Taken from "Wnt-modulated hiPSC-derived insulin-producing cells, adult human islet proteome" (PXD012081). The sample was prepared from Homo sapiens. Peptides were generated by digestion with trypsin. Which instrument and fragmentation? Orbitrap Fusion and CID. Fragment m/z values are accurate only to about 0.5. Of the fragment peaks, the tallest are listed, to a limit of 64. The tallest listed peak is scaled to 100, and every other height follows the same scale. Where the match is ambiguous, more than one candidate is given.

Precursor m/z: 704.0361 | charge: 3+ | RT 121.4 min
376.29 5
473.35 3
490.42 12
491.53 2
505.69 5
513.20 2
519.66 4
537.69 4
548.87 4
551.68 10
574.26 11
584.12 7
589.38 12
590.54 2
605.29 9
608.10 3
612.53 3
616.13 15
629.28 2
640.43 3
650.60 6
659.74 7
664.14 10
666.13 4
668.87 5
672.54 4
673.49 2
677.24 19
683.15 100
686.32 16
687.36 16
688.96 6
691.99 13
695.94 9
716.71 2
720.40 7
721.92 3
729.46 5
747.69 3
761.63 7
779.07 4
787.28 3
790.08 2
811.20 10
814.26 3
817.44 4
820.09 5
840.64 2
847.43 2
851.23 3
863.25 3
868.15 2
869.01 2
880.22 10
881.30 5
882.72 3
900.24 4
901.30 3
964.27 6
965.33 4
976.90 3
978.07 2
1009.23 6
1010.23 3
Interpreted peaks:
686.32	b4-H2O
616.13	b8(2+)
589.38	y3
490.42	y2
574.26	y7(2+)
880.22	y5
551.68	b7(2+)
811.20	b11(2+)
695.94	b9(2+)
720.40	y4
881.30	y5 isotope
376.29	y1
851.23	b5
590.54	y3 isotope
491.53	y2 isotope
First choice: [TMT6plex]-VVM[Oxidation]EFLHEC[Carbamidomethyl]MVNK[TMT6plex]
ID confidence: very high, 99%
Other candidates: -
PTMs: a TMT 6/10/11-plex tag on the N-terminus, oxidation on M3, carbamidomethylation on C9 and a TMT 6/10/11-plex tag on K13
Molecular formula: C87[13C]8H154N20[15N]2O25S3
Explained intensity: 28%
Backbone bonds with an ion: 8 of 12
Taxon: Homo sapiens
Observed mass: 2109.086 Da
Residues the ladder does not order: V1-F5